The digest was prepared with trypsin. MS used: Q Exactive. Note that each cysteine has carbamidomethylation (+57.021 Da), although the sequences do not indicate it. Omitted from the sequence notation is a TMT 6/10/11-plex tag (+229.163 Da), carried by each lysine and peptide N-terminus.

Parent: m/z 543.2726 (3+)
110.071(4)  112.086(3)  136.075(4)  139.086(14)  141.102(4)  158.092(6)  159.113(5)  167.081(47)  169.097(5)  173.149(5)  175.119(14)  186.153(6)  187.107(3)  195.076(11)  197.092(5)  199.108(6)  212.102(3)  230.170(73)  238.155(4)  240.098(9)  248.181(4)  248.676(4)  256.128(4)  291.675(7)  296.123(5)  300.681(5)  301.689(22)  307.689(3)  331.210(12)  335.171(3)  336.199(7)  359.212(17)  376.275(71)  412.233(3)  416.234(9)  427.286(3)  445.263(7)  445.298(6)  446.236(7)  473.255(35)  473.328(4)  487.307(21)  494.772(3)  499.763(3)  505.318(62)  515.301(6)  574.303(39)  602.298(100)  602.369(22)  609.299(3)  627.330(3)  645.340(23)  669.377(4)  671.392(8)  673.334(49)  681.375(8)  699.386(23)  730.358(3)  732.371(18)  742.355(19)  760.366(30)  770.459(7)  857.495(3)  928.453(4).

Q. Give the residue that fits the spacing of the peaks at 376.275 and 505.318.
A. Between the peaks lies a gap of 129.043, matching glutamate (E), for which the residue mass is 129.043.

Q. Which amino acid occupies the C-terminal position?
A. Lysine, K.

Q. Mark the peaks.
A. y1 +K = 376.275 | y2 +E = 505.318 | y3 +P = 602.369 | y3 2+ = 301.689 | b1 +E = 359.212 | b2 +G = 416.234 | b3 +G = 473.255 | b4 +E = 602.298 | b5 +A = 673.334 | b6 +S = 760.366 | y2-H2O = 487.307 | y4-H3PO4 = 671.392 | y4-H3PO4 2+ = 336.199 | y5-H3PO4 = 770.459 | y6-H3PO4 = 857.495 | b6-H2O = 742.355 | b8-H3PO4 = 928.453 | a3 = 445.263 | a4 = 574.303 | a5 = 645.340 | a6 = 732.371 | internal SV-CO = 159.113 | internal SV-H2O = 169.097 | internal SV = 187.107 | cleaved tag = 230.170

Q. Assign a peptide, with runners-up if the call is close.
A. EGGEASVS[Phospho]PEK (99%)

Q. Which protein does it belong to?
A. Treacle protein (TCOF1, Q13428), residues 1371 to 1381.

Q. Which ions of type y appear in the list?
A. y1, y2 and y3.

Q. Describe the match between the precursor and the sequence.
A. m/z (calc) = 543.2709; error = +3.2 ppm.

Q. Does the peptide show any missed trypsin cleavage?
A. No site was missed.